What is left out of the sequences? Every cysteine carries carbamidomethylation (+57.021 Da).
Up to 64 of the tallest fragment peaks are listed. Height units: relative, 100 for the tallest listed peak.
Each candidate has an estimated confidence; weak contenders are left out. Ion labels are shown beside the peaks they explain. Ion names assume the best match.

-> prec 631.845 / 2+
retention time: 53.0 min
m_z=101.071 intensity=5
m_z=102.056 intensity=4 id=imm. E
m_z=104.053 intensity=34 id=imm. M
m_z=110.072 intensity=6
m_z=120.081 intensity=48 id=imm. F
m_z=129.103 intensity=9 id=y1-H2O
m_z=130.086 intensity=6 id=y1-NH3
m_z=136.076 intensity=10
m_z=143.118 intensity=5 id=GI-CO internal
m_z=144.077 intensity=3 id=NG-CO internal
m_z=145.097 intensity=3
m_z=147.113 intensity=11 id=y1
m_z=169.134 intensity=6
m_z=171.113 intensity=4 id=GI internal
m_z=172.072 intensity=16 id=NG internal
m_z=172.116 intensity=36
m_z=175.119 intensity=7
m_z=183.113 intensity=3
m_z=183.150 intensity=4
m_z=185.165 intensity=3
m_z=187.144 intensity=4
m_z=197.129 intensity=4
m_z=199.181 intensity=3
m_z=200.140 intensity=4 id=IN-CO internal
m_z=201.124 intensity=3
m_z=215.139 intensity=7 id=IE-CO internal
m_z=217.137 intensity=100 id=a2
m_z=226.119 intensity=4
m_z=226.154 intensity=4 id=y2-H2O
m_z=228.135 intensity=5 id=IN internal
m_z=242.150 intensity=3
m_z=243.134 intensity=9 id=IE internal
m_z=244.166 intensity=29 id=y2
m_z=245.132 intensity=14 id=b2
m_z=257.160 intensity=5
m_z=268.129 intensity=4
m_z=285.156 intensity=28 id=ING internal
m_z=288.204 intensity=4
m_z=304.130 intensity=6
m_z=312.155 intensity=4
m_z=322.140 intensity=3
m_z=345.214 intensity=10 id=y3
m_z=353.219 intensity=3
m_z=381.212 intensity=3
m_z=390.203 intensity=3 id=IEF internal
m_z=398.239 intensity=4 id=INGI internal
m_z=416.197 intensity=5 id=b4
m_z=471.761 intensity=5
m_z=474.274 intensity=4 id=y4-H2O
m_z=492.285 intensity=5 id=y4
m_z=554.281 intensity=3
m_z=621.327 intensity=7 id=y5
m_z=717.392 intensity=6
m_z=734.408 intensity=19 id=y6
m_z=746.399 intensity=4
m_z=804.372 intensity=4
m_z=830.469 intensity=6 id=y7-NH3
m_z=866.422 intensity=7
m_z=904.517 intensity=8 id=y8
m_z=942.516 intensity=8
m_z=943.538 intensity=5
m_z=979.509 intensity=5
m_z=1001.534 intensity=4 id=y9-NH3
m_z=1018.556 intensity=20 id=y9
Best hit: MINGIIEFTPK
Match confidence: 0.99
Modified residues: none; Elemental formula: C58H95N13O16S; Calculated mass: 1261.6740 Da; Matched intensity: 71%; Bond coverage: 9 of 10; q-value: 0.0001; Neutral mass: 1261.675 Da; Order taken from the database: M1-I2

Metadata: Peptides were produced with trypsin as the protease. Fragmented using HCD.